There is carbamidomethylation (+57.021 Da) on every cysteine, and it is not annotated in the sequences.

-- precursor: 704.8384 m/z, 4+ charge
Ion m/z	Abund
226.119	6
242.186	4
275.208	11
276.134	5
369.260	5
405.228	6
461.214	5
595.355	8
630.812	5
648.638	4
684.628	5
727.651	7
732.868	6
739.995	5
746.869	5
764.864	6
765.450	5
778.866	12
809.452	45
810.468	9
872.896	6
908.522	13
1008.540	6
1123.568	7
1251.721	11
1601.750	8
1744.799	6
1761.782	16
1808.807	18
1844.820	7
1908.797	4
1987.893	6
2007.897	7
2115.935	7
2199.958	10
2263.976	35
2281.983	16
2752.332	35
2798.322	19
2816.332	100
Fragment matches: nothing assigned
Candidate sequences: unidentified

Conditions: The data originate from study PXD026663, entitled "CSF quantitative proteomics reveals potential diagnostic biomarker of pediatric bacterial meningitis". Sample from Homo sapiens. The sample: material: cerebrospinal fluid. Enzyme used for proteolysis: trypsin. MS instrument: Q Exactive. Processing: isotope clusters collapsed and converted to charge 1; other peaks left as measured.